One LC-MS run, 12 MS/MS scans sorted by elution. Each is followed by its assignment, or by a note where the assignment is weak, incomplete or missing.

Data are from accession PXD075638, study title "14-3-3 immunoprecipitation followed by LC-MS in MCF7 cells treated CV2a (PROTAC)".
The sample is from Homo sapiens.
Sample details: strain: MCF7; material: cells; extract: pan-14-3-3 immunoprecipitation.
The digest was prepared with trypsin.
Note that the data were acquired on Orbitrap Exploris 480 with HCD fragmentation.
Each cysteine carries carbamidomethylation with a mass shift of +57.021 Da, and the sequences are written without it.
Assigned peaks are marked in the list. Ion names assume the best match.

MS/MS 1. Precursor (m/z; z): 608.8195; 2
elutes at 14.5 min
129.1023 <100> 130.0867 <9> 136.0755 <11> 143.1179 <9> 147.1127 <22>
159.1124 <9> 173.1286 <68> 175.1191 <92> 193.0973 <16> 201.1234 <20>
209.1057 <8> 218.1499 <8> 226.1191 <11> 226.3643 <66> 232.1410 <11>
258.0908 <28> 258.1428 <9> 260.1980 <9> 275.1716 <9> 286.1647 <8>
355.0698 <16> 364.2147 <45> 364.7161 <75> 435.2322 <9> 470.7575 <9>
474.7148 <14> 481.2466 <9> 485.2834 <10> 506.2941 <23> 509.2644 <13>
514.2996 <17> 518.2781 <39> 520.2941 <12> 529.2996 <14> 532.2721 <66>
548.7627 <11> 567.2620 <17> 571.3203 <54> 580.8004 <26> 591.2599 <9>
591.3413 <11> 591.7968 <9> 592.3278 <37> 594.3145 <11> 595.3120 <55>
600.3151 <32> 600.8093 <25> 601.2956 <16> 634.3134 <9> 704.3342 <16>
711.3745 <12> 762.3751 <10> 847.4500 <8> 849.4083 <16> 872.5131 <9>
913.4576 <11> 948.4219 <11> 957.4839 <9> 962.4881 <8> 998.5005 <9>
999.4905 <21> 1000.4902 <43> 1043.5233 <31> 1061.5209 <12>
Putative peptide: not identified

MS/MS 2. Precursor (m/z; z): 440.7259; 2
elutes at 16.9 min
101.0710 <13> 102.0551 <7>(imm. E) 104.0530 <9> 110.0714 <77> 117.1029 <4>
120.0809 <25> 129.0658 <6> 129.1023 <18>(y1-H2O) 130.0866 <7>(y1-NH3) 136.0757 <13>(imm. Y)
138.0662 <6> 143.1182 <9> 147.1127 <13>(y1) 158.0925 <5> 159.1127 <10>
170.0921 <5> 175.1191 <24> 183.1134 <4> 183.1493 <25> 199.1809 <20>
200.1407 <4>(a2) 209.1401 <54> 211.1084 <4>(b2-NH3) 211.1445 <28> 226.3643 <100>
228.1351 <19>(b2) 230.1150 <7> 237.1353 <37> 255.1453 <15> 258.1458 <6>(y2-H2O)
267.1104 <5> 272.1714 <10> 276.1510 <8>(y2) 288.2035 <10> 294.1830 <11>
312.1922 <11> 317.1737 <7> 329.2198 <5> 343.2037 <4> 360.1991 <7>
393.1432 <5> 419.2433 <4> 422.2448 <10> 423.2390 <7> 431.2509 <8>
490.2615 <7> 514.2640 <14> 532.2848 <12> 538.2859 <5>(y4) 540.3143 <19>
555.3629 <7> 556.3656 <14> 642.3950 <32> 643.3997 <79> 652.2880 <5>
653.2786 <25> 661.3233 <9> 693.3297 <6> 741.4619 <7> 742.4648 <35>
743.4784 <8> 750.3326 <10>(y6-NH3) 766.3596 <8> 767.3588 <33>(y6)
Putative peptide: INDYVEK
Confidence in the match: 90%

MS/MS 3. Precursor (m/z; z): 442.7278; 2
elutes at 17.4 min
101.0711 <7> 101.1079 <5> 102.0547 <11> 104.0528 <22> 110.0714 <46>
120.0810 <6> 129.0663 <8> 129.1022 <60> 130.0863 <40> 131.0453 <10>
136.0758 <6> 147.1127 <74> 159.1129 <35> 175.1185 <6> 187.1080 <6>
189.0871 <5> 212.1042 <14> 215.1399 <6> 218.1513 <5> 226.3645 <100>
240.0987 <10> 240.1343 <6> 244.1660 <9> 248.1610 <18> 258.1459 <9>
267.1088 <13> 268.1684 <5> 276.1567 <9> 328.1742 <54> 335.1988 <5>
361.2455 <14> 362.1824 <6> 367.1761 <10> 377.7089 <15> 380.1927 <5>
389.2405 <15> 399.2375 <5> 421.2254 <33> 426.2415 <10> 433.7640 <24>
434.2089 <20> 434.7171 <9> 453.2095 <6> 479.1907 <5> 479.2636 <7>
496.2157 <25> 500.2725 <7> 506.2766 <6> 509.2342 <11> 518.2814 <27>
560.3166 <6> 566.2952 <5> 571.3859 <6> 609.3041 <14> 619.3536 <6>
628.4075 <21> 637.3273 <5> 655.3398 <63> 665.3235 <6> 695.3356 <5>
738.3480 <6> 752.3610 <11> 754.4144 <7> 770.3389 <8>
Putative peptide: no confident match

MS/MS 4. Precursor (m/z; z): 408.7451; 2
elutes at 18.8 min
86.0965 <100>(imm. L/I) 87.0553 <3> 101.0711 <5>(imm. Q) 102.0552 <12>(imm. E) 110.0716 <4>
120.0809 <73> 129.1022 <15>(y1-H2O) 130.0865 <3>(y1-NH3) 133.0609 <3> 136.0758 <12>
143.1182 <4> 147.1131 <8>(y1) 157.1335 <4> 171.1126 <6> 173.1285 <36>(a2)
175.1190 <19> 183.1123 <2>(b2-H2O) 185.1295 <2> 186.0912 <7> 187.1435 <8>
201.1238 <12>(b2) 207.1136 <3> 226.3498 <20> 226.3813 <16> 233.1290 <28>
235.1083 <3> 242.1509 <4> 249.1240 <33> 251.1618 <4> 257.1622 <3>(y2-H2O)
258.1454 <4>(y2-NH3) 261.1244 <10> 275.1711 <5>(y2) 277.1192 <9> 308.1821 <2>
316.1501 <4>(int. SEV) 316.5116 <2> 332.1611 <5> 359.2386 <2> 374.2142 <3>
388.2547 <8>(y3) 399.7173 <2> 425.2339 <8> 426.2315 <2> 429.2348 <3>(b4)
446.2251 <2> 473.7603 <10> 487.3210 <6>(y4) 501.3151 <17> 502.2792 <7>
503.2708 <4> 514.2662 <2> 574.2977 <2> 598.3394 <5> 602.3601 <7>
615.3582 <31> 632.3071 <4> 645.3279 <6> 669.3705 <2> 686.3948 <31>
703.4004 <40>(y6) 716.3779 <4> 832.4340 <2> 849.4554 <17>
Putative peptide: ISEVLQK
Confidence in the match: 90%
Probably co-isolated: FEPYANPTKR [z=3] - y1 175.1190, b2 277.1192, y4 501.3151, y5 615.3582, y6 686.3948, y7 849.4554

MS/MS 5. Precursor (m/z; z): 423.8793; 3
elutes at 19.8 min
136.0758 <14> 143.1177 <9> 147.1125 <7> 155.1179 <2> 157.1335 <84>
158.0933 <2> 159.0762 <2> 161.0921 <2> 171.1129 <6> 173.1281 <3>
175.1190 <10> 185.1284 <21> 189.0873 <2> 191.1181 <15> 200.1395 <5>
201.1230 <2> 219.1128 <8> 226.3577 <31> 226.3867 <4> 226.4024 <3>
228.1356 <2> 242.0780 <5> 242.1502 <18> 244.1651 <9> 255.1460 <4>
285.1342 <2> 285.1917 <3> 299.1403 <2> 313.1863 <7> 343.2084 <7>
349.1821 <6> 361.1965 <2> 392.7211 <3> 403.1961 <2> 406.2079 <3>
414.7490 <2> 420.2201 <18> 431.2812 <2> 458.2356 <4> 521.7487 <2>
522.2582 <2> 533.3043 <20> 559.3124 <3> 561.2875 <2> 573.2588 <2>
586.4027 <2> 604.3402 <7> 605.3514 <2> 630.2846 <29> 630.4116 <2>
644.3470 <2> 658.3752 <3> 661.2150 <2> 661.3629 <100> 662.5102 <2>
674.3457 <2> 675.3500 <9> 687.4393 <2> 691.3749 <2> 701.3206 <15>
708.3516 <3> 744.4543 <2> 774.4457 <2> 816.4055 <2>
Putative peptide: none found

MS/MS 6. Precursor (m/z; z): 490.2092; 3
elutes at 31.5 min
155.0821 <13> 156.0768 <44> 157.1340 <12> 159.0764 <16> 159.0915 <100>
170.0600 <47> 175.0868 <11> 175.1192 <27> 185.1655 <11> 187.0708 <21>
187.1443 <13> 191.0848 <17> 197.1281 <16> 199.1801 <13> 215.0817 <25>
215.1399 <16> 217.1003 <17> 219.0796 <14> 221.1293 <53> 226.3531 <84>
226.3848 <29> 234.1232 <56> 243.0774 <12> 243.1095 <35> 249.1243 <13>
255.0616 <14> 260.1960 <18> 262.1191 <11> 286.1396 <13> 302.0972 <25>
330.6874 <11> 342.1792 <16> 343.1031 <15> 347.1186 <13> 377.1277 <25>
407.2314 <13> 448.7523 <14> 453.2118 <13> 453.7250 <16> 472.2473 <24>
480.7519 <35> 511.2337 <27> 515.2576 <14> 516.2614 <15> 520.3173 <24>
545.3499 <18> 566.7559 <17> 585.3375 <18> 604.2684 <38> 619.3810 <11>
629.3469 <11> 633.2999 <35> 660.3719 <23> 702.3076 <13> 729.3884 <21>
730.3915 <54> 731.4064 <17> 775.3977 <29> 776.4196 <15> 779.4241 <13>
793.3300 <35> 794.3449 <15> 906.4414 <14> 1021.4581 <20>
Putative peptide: no reliable match

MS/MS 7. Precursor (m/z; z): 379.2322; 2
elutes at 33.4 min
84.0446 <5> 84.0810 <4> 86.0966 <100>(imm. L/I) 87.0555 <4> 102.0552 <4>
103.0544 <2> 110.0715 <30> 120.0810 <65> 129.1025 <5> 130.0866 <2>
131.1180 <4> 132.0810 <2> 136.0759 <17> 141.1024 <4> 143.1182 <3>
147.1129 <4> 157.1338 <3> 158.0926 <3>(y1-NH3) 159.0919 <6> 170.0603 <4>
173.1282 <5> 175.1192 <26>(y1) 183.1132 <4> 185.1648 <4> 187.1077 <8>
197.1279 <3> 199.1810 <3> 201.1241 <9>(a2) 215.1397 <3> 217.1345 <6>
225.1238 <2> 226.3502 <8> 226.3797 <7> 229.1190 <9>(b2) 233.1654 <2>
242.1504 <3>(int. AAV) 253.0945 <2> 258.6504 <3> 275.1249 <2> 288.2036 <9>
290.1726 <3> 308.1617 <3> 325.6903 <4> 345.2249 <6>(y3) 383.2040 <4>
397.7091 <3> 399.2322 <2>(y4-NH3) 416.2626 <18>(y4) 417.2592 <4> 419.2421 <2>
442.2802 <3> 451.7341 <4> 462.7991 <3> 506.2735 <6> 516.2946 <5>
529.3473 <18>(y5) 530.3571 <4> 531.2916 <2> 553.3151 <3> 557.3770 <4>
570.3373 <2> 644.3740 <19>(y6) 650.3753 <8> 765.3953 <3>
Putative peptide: LDIAAVR
Confidence in the match: 85%
Competing matches: something unlisted (prob. 15%)

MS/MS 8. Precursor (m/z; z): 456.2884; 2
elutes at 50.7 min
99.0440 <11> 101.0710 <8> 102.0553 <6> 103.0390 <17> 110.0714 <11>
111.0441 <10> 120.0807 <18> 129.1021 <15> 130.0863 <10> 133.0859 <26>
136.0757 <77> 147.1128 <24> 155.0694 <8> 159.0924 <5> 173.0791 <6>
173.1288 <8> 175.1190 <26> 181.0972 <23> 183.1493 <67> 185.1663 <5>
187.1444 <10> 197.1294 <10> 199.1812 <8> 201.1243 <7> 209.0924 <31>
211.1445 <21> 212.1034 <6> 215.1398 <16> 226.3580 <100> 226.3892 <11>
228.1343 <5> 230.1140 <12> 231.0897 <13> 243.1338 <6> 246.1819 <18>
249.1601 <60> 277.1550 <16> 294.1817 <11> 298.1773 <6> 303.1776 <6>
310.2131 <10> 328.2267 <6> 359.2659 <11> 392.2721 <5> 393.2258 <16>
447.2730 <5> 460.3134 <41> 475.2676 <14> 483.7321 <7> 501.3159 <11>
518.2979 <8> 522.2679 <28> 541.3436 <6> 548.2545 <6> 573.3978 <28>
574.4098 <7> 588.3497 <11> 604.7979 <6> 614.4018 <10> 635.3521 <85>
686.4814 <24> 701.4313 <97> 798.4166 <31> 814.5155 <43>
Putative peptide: no peptide assigned

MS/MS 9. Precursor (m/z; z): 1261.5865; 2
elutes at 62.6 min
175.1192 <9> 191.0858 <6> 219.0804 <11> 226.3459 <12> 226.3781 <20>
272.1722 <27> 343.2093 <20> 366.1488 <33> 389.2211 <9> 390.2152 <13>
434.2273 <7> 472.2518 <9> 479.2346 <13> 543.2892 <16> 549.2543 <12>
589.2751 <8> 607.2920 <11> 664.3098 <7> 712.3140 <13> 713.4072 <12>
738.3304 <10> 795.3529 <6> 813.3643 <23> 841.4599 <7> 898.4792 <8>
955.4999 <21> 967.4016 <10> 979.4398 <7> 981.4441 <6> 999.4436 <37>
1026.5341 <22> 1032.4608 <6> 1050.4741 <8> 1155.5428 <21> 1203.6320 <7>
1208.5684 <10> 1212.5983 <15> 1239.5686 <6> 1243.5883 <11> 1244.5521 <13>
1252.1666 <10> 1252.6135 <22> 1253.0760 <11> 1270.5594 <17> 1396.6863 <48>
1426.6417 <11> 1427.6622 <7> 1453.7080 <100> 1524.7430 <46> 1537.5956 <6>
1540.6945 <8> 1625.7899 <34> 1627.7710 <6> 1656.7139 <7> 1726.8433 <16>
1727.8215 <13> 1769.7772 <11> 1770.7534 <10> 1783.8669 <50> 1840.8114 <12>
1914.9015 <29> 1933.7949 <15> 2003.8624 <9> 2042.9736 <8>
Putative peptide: no confident match

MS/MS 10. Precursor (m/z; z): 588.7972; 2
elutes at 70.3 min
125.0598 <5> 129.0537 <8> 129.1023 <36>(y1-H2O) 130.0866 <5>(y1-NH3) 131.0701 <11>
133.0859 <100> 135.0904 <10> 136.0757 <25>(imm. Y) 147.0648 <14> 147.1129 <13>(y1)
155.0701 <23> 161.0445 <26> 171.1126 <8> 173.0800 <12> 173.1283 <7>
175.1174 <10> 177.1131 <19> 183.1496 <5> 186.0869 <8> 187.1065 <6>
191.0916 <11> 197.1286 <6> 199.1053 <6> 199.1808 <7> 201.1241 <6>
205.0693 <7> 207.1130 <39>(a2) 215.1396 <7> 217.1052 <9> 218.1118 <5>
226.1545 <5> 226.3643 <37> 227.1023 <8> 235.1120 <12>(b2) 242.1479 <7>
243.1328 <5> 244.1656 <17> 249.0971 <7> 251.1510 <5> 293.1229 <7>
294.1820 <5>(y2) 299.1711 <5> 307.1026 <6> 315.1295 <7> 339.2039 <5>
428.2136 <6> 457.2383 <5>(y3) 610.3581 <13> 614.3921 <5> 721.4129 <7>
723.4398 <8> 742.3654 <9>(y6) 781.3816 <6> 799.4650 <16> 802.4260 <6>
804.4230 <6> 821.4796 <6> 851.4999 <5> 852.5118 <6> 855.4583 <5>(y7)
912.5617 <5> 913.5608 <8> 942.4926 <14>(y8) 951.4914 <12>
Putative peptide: SFSLGDIYFK
Confidence in the match: 75%
Competing matches: something unlisted (prob. 25%)

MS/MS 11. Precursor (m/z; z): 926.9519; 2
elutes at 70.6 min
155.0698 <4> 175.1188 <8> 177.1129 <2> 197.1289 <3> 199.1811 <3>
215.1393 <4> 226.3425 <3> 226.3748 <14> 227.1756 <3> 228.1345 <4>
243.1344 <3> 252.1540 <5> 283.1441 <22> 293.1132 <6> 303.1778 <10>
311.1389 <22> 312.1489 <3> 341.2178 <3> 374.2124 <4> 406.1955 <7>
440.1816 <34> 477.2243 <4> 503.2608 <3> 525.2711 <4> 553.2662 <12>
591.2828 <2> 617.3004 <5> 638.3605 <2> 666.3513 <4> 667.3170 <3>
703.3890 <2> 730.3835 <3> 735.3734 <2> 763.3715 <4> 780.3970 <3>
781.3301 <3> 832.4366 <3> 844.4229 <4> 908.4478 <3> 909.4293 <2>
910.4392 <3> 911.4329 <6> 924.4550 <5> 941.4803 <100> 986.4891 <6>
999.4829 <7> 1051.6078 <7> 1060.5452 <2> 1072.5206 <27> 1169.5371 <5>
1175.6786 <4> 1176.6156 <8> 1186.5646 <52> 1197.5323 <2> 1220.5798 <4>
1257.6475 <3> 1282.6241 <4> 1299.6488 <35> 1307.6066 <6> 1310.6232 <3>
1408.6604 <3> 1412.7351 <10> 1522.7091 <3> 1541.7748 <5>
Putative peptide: not identified
Some peaks fit a peptide that may have been co-isolated: DTINTSCDIELLAACR [z=2] - y1 175.1188, y4 477.2243, y6 703.3890, y7 832.4366, y9 1060.5452, y10 1220.5798, y11 1307.6066, y12 1408.6604

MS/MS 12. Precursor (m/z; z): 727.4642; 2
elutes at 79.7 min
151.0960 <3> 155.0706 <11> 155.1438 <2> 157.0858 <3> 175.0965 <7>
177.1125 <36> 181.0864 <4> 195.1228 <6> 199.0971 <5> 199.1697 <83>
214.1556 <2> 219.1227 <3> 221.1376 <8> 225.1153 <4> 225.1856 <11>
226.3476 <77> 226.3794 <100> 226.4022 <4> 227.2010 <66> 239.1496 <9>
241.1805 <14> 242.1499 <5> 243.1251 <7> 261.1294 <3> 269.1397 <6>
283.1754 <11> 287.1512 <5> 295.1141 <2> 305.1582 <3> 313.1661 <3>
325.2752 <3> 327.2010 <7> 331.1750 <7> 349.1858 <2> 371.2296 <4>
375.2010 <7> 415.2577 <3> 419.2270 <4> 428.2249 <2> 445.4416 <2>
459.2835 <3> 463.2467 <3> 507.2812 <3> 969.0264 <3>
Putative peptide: unknown